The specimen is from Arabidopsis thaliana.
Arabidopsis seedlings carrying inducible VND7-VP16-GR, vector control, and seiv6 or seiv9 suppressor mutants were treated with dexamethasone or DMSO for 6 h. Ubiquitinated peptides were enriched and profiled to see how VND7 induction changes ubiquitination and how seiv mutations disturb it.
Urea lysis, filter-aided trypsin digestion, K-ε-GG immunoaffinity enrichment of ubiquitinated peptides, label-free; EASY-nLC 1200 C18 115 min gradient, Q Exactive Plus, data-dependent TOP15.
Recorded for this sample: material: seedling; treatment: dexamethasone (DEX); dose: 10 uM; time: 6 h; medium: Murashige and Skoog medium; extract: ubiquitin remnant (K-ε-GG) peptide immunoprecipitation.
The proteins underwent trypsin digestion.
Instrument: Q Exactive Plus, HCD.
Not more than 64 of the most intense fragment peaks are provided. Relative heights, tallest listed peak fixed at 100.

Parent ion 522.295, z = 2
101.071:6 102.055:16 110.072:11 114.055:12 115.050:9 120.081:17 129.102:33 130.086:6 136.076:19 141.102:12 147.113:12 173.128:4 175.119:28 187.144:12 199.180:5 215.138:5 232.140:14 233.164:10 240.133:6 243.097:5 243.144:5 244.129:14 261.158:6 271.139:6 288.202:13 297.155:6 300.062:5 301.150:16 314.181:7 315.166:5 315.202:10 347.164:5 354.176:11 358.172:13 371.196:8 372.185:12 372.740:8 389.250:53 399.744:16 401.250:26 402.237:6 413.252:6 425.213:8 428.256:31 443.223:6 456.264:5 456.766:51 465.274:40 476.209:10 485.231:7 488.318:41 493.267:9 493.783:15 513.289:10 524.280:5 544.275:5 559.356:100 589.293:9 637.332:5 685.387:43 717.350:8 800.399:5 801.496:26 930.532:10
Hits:
  [Acetyl]-AEK[GG]AVTIR (secure)
Modified residues: acetylation on the N-terminus and a diglycine remnant of ubiquitin on K3 | Calculated mass: 1042.5771 Da | Share of listed intensity explained: 49% | Backbone bonds with an ion: 7 of 7 | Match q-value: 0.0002 | Residues whose order the peaks leave open: none
What each peak is:
101.071 6 ?
102.055 16 imm E
110.072 11 ?
114.055 12 b1
115.050 9 ?
120.081 17 ?
129.102 33 ?
130.086 6 ?
136.076 19 ?
141.102 12 ?
147.113 12 ?
173.128 4 ?
175.119 28 y1
187.144 12 internal TI-CO
199.180 5 ?
215.138 5 internal TI
232.140 14 ?
233.164 10 ?
240.133 6 ?
243.097 5 b2
243.144 5 ?
244.129 14 ?
261.158 6 ?
271.139 6 ?
288.202 13 y2
297.155 6 ?
300.062 5 ?
301.150 16 ?
314.181 7 internal K[GG]A
315.166 5 ?
315.202 10 ?
347.164 5 ?
354.176 11 internal EK[GG]-H2O
358.172 13 ?
371.196 8 ?
372.185 12 internal EK[GG]
372.740 8 ?
389.250 53 y3
399.744 16 ?
401.250 26 y6++
402.237 6 ?
413.252 6 internal K[GG]AV
425.213 8 internal EK[GG]A-H2O
428.256 31 ?
443.223 6 internal EK[GG]A
456.264 5 ?
456.766 51 y7-H2O++
465.274 40 ?
476.209 10 ?
485.231 7 b3
488.318 41 y4
493.267 9 ?
493.783 15 ?
513.289 10 parent-H2O++
524.280 5 ?
544.275 5 ?
559.356 100 y5
589.293 9 ?
637.332 5 b5-H2O
685.387 43 ?
717.350 8 ?
800.399 5 ?
801.496 26 y6
930.532 10 y7